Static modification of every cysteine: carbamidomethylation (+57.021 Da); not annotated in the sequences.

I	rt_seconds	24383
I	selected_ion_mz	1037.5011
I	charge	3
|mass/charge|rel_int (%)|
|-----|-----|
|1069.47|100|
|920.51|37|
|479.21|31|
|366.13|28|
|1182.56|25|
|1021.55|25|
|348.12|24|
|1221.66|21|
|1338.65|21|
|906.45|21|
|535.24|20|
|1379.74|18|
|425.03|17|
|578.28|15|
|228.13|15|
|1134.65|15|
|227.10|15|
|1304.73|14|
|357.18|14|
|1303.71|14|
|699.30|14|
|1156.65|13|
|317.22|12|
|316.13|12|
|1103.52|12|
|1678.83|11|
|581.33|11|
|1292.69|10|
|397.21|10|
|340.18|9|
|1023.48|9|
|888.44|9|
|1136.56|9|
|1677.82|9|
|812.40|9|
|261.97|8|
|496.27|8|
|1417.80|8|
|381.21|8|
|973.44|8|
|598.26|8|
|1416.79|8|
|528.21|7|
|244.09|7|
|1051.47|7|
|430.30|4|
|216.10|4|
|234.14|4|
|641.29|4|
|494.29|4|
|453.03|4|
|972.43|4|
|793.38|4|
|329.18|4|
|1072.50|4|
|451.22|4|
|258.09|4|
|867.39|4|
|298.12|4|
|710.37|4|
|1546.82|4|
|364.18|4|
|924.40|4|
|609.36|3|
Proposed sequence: DSYIVSQLPDPMSPEIGVLPCITCGSFK - 0.99
Modified residues: only the fixed ones | Chemical formula: C137H216N32O44S3 | Monoisotopic mass: 3109.4810 Da | Intensity explained: 57% | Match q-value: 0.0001 | Source protein: JmjC domain-containing protein (TRIADDRAFT_27062, B3RZK9)
Fragment ions:
- internal SQ, 216.10
- internal PE, 227.10
- internal PC, 258.09
- internal PMS-H2O, 298.12
- internal PMS, 316.13
- internal SQL, 329.18
- internal PEI, 340.18
- b3-H2O, 348.12
- y3-NH3, 364.18
- b3, 366.13
- y3, 381.21
- internal PEIG, 397.21
- a4, 451.22
- b4, 479.21
- internal PEIGV, 496.27
- internal PDPMS, 528.21
- y9++, 535.24
- b5, 578.28
- y5, 598.26
- internal PEIGVL, 609.36
- y6, 699.30
- b7, 793.38
- y7, 812.40
- b8-H2O, 888.44
- b8, 906.45
- y8, 972.43
- y9-H2O, 1051.47
- y9, 1069.47
- y10, 1182.56
- y12, 1338.65
- y15, 1677.82
- y15 13C, 1678.83

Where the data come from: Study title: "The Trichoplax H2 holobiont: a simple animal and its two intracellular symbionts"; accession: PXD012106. Sample from Trichoplax sp. H2. The proteins were cleaved with trypsin. Recorded with HCD fragmentation (instrument: Q Exactive).